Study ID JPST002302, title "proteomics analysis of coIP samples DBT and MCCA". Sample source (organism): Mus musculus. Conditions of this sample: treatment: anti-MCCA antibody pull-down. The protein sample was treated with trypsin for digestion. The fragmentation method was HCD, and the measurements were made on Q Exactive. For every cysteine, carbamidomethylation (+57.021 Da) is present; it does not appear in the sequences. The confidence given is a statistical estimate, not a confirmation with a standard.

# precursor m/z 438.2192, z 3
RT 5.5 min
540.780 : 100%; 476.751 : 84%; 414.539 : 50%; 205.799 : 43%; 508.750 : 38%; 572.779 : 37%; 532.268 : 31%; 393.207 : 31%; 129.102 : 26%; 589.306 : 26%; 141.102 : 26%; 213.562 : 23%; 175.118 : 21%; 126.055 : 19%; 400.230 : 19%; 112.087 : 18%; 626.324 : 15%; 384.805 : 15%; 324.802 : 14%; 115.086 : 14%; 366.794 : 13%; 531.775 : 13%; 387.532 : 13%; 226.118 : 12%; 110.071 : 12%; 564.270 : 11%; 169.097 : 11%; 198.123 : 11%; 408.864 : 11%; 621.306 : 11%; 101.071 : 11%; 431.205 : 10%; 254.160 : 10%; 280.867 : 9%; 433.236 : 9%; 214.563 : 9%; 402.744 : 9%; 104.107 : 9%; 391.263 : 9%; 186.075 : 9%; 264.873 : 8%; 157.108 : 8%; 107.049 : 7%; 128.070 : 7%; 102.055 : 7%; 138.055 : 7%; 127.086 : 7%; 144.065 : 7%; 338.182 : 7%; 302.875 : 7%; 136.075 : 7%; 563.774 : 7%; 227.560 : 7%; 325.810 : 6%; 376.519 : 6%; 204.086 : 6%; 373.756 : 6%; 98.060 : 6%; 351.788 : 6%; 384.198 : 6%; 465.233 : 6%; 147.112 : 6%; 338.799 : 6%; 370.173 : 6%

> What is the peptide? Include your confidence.
APQSM(+15.99)RPEAGPR
How sure: confident

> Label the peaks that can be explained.
101.071 -> imm Q | 102.055 -> imm E | 112.087 -> imm R-NH3 | 141.102 -> a_2 | 157.108 -> y_1-H2O | 169.097 -> b_2 | 175.118 -> y_1 | 254.160 -> y_2-H2O | 400.230 -> y_4 | 414.539 -> y_11 3+ | 433.236 -> y_8-CH4SO 2+ | 465.233 -> y_8 2+ | 476.751 -> y_9-CH4SO 2+ | 508.750 -> y_9 2+ | 540.780 -> y_10-CH4SO 2+ | 563.774 -> y_10-H2O 2+ | 564.270 -> y_10-NH3 2+ | 572.779 -> y_10 2+ | 589.306 -> y_11-CH4SO 2+ | 621.306 -> y_11 2+ | 626.324 -> y_6